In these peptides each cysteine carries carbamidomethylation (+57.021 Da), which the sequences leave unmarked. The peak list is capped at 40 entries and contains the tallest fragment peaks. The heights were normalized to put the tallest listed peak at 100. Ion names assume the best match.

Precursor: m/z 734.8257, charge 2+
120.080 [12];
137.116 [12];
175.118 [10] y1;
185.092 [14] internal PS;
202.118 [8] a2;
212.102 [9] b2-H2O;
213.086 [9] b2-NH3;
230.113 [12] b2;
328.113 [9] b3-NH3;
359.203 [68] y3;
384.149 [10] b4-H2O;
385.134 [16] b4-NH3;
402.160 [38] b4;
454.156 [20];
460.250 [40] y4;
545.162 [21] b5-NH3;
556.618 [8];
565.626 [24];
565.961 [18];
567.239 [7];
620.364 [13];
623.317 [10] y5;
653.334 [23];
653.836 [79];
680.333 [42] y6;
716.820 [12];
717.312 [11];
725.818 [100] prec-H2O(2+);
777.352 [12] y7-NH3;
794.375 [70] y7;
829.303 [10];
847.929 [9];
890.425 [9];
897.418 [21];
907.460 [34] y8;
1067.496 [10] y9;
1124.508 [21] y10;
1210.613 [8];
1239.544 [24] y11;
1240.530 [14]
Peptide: QTN(deam)GCLNGYTPSR
Confidence in the match: very high
Modifications: deamidation on N3; Formula: C59H93N19O23S; Share of listed intensity explained: 66%; From protein: Uridine-cytidine kinase 2 (UCK2, Q9BZX2); Residues: 237-249; Measured neutral mass: 1467.637 Da

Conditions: The sample comes from Homo sapiens. Digestion protease: trypsin. The fragmentation method was HCD.